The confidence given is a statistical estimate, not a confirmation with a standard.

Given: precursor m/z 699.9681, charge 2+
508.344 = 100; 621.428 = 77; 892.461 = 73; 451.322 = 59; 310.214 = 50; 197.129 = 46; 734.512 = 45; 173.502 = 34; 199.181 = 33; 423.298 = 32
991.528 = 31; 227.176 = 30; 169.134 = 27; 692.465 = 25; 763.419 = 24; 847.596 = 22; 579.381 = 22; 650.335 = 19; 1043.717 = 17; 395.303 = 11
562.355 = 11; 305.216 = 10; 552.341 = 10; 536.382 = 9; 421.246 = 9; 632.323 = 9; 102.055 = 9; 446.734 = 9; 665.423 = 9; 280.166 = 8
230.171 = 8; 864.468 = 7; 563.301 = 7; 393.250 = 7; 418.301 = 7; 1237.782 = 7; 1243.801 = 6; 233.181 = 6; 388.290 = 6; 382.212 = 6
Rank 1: LLEPVLLLGK(tmtpro)
ID confidence: confident
PTMs: a TMTpro tag on K10
Monoisotopic mass: 1397.9182 Da
Precursor mass error: +2.4 ppm
Share of listed intensity explained: 62%
From protein: Small ribosomal subunit protein uS9 (Rps16, P14131)
Protein's organism: Mus musculus
Fragment annotation:
508.344 = 100 <y2>; 621.428 = 77 <y3>; 892.461 = 73 <?>; 451.322 = 59 <y1>; 310.214 = 50 <internal-PVL>; 197.129 = 46 <internal-PV>; 734.512 = 45 <y4>; 173.502 = 34 <?>; 199.181 = 33 <a2>; 423.298 = 32 <internal-PVLL>
991.528 = 31 <?>; 227.176 = 30 <b2>; 169.134 = 27 <internal-PV-CO>; 692.465 = 25 <?>; 763.419 = 24 <?>; 847.596 = 22 <y5>; 579.381 = 22 <?>; 650.335 = 19 <?>; 1043.717 = 17 <y7>; 395.303 = 11 <?>
562.355 = 11 <?>; 305.216 = 10 <cleaved tag>; 552.341 = 10 <b5>; 536.382 = 9 <internal-PVLLL>; 421.246 = 9 <?>; 632.323 = 9 <?>; 102.055 = 9 <imm. E>; 446.734 = 9 <?>; 665.423 = 9 <b6>; 280.166 = 8 <?>
230.171 = 8 <?>; 864.468 = 7 <?>; 563.301 = 7 <?>; 393.250 = 7 <?>; 418.301 = 7 <?>; 1237.782 = 7 <?>; 1243.801 = 6 <?>; 233.181 = 6 <?>; 388.290 = 6 <?>; 382.212 = 6 <?>

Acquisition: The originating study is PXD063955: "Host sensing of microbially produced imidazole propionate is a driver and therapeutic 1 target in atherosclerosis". Taxonomy: Mus musculus. Peptides were generated by digestion with trypsin. Instrument and fragmentation method: Orbitrap Fusion, HCD.